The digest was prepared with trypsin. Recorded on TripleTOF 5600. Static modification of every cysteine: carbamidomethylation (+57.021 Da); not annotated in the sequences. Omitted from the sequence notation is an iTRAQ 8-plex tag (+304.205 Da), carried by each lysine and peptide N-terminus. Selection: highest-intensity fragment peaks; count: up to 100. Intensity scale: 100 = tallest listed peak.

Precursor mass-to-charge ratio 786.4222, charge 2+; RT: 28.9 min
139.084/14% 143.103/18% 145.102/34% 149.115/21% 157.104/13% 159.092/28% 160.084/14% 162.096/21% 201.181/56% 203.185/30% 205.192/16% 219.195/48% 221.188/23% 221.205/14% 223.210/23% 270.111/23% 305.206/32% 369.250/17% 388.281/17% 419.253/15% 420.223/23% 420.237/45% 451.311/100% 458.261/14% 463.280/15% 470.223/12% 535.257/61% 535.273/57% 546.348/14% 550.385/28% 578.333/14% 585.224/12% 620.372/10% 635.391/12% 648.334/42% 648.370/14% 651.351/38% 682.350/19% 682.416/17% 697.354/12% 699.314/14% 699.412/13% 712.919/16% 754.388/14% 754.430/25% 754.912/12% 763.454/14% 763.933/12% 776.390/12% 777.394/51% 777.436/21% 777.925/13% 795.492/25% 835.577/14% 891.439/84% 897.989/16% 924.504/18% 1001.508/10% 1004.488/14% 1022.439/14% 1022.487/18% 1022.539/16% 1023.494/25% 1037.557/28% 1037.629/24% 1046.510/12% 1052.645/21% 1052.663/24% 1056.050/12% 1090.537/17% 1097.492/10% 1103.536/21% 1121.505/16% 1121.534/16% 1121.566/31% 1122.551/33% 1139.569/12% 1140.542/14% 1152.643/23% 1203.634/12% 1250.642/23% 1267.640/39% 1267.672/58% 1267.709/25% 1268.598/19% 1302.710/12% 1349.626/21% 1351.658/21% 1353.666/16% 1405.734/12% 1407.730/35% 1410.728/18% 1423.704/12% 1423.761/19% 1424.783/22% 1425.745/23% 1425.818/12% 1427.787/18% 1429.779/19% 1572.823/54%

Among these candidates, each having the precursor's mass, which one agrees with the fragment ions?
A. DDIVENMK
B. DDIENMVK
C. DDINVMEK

Answer: B
b and y ions with a match: 6 for A, 10 for B and 6 for C.

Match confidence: 99%
Fragment matches:
451.31: y1
891.44: b5
535.27: b2
777.39: b4
420.24: b1
550.39: y2
1152.64: y7
1103.54: b7-H2O
777.44: prec-H2O^2
924.50: y5
1022.49: b6
1121.53: b7
777.93: prec-NH3^2